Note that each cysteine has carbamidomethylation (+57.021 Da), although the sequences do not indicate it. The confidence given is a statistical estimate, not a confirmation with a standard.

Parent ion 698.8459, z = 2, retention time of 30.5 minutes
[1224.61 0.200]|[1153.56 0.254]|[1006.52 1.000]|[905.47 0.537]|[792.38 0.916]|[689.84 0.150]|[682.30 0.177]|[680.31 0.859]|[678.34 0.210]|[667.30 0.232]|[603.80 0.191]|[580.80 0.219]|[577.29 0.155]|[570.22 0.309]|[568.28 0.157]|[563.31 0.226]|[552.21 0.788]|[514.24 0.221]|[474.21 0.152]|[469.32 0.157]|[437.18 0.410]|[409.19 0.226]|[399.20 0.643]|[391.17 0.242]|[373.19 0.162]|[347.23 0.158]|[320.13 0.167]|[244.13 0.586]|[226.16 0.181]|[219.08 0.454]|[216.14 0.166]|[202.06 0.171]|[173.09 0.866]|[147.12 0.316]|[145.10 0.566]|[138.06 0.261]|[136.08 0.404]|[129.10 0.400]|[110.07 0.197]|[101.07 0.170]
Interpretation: TAAM(ox)TINDTDTVK
P(correct): 99%
Theoretical neutral mass: 1395.6552 Da
Bonds covered: 9 of 12
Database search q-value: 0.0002
Protein's organism: Brochothrix thermosphacta
Precursor neutral mass: 1395.677 Da
Order not shown by the fragments: T1-A2, T9-D10, T11-V12
Matched peaks:
  129.10 y1-H2O
  145.10 a2
  147.12 y1
  173.09 b2
  216.14 a3
  219.08 int(AM(ox))
  244.13 b3
  320.13 int(AM(ox)T)
  347.23 y3
  391.17 b4
  474.21 b5-H2O
  563.31 y5
  568.28 y10-H2O^2
  603.80 y11-H2O^2
  678.34 y6
  689.84 precursor-H2O^2
  792.38 y7
  905.47 y8
  1006.52 y9
  1153.56 y10

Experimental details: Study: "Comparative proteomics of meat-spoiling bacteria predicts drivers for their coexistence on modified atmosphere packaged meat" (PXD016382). The sample: material: bacterial cells; medium: meat simulation medium; time: exponential growth phase. The peptides come from proteins digested with trypsin. MS instrument: Q Exactive HF-X | fragmentation: HCD.